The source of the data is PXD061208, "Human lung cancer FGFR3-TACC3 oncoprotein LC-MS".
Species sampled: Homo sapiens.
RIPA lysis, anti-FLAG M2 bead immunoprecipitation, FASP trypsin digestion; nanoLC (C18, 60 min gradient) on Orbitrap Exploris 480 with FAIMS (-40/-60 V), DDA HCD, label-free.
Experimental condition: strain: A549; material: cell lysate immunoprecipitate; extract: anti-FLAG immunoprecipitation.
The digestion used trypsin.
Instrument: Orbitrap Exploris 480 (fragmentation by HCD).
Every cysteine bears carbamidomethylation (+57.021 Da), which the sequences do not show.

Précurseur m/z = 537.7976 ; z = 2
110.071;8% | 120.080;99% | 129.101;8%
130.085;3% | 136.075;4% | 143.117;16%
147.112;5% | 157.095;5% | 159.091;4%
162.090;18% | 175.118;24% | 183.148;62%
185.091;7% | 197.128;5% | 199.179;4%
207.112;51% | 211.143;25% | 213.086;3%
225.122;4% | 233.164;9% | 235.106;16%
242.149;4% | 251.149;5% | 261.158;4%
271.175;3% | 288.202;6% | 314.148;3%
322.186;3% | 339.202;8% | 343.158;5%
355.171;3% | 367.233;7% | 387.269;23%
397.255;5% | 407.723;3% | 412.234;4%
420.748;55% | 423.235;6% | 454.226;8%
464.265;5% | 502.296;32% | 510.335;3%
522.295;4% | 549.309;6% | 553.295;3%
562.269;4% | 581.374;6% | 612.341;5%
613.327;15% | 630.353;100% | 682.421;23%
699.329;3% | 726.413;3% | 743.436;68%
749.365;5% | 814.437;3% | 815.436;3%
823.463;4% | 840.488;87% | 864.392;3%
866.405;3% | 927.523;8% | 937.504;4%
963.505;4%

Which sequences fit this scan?
FSPLQDVLR, almost certain

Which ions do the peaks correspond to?
120.080,immonium F
157.095,internal SP-28
175.118,y1
183.148,internal PL-28
185.091,internal SP
207.112,a2
211.143,internal PL
235.106,b2
242.149,internal LQ
271.175,y2-17
288.202,y2
314.148,b3-18
339.202,internal PLQ
343.158,internal QDV
387.269,y3
412.234,y7-17^2
420.748,y7^2
454.226,internal PLQD
464.265,y8^2
502.296,y4
553.295,internal PLQDV
612.341,y5-18
613.327,y5-17
630.353,y5
726.413,y6-17
743.436,y6
823.463,y7-17
840.488,y7
927.523,y8

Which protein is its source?
Spindle and centriole-associated protein 1 (SPICE1, Q8N0Z3), residues 547 to 555.

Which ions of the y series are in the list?
y1, y2, y3, y4, y5, y6, y7 and y8.